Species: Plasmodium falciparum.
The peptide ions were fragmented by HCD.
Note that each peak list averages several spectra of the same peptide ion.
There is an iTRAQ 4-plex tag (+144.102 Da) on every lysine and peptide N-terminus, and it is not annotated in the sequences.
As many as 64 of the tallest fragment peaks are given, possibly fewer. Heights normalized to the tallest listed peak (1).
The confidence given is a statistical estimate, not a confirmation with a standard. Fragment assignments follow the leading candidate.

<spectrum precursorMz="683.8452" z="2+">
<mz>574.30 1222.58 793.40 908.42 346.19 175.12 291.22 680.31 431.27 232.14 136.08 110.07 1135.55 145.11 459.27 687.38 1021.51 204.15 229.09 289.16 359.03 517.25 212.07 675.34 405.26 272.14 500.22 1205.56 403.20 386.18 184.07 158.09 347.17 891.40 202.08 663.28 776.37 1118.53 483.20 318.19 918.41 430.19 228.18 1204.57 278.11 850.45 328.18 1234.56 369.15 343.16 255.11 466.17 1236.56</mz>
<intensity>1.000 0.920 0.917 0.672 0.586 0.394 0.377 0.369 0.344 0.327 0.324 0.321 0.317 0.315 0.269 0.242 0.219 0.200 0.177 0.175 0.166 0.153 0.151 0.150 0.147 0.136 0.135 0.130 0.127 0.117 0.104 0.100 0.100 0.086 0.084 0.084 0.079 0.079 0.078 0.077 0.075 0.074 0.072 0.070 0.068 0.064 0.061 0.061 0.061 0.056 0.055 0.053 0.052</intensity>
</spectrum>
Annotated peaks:
136.08	imm(Y)
145.11	cleaved tag
158.09	y1-17
175.12	y1
204.15	a1
229.09	internal-NN
232.14	b1
272.14	y2-17
278.11	internal-YN
289.16	y2
318.19	a2
328.18	b2-18
343.16	internal-NID
346.19	b2
386.18	y3-17
403.20	y3
431.27	a3
459.27	b3
500.22	y4-17
517.25	y4
574.30	b4
663.28	y5-17
675.34	p-17^2
680.31	y5
687.38	b5
776.37	y6-17
793.40	y6
850.45	b6
891.40	y7-17
908.42	y7
1021.51	y8
1118.53	y9-17
1135.55	y9
Call: SNIDIYNNNR [very strong]
Modified residues: only the fixed ones; Calculated mass: 1365.6759 Da